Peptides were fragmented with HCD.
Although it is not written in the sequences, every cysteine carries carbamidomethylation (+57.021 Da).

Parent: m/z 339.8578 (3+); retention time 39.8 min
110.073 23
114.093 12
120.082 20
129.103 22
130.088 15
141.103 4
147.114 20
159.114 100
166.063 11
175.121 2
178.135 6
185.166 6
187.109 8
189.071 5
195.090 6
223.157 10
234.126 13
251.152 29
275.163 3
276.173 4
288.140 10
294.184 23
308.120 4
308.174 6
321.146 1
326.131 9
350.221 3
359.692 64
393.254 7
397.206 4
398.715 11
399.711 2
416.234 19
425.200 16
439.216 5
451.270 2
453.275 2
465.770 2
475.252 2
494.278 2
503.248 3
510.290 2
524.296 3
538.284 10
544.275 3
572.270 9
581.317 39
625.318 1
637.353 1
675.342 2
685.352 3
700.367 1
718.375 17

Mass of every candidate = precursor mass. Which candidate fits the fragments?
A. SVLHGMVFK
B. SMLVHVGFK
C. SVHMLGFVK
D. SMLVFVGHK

A = SVLHGMVFK.

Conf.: 0.99
Peak labels: 110.073 = H immonium | 120.082 = F immonium | 129.103 = y1-H2O | 130.088 = y1-NH3 | 147.114 = y1 | 159.114 = a2 | 187.109 = b2 | 189.071 = internal GM | 195.090 = internal HG | 223.157 = internal LH-CO | 251.152 = internal LH | 276.173 = y2-H2O | 288.140 = internal GMV | 294.184 = y2 | 308.174 = internal LHG | 326.131 = internal HGM | 350.221 = internal VLH | 359.692 = y6 2+ | 393.254 = y3 | 416.234 = y7 2+ | 425.200 = internal HGMV | 439.216 = internal LHGM | 465.770 = y8 2+ | 494.278 = b5 | 524.296 = y4 | 581.317 = y5 | 625.318 = b6 | 718.375 = y6